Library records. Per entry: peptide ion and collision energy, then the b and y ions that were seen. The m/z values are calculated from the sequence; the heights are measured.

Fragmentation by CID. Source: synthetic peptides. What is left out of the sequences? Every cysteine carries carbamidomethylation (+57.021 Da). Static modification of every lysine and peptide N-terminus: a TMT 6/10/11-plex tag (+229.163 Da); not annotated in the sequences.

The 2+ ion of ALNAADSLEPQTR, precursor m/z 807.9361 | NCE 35
301.207=1200 <b1>
414.291=1200 <b2>
415.722=200 <y7++>
501.278=7300 <y4>
528.334=1801 <b3>
599.371=1600 <b4>
630.321=500 <y5>
670.409=1200 <b5>
743.405=800 <y6>
785.435=10000 <b6>
830.437=9800 <y7>
872.468=1200 <b7>
945.464=1200 <y8>
985.552=1200 <b8>
1016.501=1400 <y9>
1087.538=1500 <y10>
1114.594=7798 <b9>
1201.581=1700 <y11>
1314.665=1300 <y12>
1339.706=200 <b11>
1440.753=300 <b12>

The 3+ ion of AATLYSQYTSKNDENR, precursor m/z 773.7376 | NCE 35
289.162=1300 <y2>
301.207=500 <b1>
372.244=600 <b2>
418.204=2200 <y3>
473.292=1400 <b3>
502.770=200 <y6++>
533.231=200 <y4>
546.286=400 <y7++>
586.376=2000 <b4>
596.810=600 <y8++>
647.274=400 <y5>
678.341=500 <y9++>
742.371=900 <y10++>
749.440=1600 <b5>
785.887=200 <y11++>
836.472=1200 <b6>
867.418=900 <y12++>
893.991=900 <b12++>
923.960=800 <y13++>
951.504=10000 <b13++>
964.530=800 <b7>
974.484=1100 <y14++>
1004.532=300 <y6>
1010.003=1700 <y15++>
1016.025=4099 <b14++>
1073.047=3301 <b15++>
1091.564=400 <y7>
1127.593=400 <b8>
1192.612=500 <y8>
1228.641=200 <b9>
1355.675=200 <y9>
1570.766=100 <y11>

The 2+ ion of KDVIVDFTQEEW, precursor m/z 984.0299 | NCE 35
564.855=3401 <b6++>
587.428=400 <b1>
591.241=100 <y4>
638.389=1100 <b7++>
688.913=900 <b8++>
692.289=100 <y5>
702.455=1801 <b2>
752.942=1600 <b9++>
801.523=700 <b3>
817.464=5698 <b10++>
839.357=300 <y6>
881.985=10000 <b11++>
914.608=1600 <b4>
1013.676=1500 <b5>
1128.703=3000 <b6>
1275.771=1000 <b7>
1376.819=600 <b8>
1504.878=300 <b9>
1633.920=200 <b10>

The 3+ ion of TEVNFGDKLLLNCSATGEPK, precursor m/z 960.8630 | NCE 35
331.218=300 <b1>
376.276=4500 <y1>
416.242=200 <y6++>
460.260=1600 <b2>
473.328=8501 <y2>
559.329=800 <b3>
602.371=200 <y3>
659.393=1899 <y4>
673.372=1000 <b4>
675.377=2000 <b8++>
731.919=4500 <b9++>
760.440=2200 <y5>
766.421=200 <y12++>
788.461=7100 <b10++>
820.440=900 <b5>
831.477=1801 <y6>
845.003=5601 <b11++>
877.462=500 <b6>
902.024=4199 <b12++>
918.509=2800 <y7>
945.050=5498 <y13++>
982.040=1400 <b13++>
992.489=5298 <b7>
1002.564=400 <y14++>
1025.556=2000 <b14++>
1031.074=800 <y15++>
1061.074=1500 <b15++>
1078.540=1600 <y8>
1104.609=1000 <y16++>
1111.598=1899 <b16++>
1140.109=1100 <b17++>
1161.630=900 <y17++>
1192.583=2200 <y9>
1204.630=10000 <b18++>
1211.164=1400 <y18++>
1253.157=100 <b19++>
1275.686=900 <y19++>
1305.667=1500 <y10>
1349.747=300 <b8>
1418.751=700 <y11>
1462.831=400 <b9>
1531.835=300 <y12>
1575.915=400 <b10>
1688.999=200 <b11>

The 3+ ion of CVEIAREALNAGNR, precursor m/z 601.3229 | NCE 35
175.119=400 <y1>
289.162=100 <y2>
346.183=700 <y3>
390.201=1600 <b1>
417.220=1200 <y4>
422.717=200 <y8++>
479.771=3000 <b6++>
489.269=2000 <b2>
500.768=400 <y9++>
531.263=2700 <y5>
536.286=2100 <y10++>
544.292=2000 <b7++>
579.811=1801 <b8++>
592.828=6401 <y11++>
618.312=7002 <b3>
636.353=2600 <b9++>
644.347=2600 <y6>
657.350=1300 <y12++>
693.374=6299 <b10++>
706.884=2500 <y13++>
715.385=3601 <y7>
728.893=3401 <b11++>
731.396=3201 <b4>
757.403=4800 <b12++>
802.433=1801 <b5>
814.425=10000 <b13++>
844.427=3201 <y8>
1071.565=200 <y10>

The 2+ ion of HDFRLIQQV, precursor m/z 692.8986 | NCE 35
367.229=800 <b1>
393.216=500 <b4++>
449.758=200 <b5++>
452.274=200 <y7++>
482.256=9199 <b2>
506.301=500 <b6++>
570.330=1400 <b7++>
629.324=300 <b3>
634.359=1801 <b8++>
756.473=200 <y6>
785.426=300 <b4>
898.510=200 <b5>
903.541=10000 <y7>
1011.594=600 <b6>
1018.568=1500 <y8>
1139.652=500 <b7>

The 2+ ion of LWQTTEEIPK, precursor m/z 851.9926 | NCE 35
343.254=1400 <b1>
376.276=1400 <y1>
473.328=10000 <y2>
529.334=1100 <b2>
586.413=1700 <y3>
587.829=500 <y8++>
657.392=1899 <b3>
715.455=1300 <y4>
758.440=1100 <b4>
844.498=1500 <y5>
859.488=300 <b5>
945.545=1100 <y6>
988.530=1500 <b6>
1046.593=1500 <y7>
1117.573=4500 <b7>
1174.652=700 <y8>
1230.657=6299 <b8>
1327.710=200 <b9>
1360.731=1500 <y9>

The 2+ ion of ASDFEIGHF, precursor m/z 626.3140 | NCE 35
301.207=400 <b1>
303.145=1300 <y2>
360.167=1100 <y3>
473.251=1200 <y4>
503.266=1899 <b3>
543.775=10000 <b8++>
602.293=300 <y5>
650.335=200 <b4>
749.362=1100 <y6>
779.377=3101 <b5>
864.389=200 <y7>
892.461=3301 <b6>
949.483=6099 <b7>
951.421=400 <y8>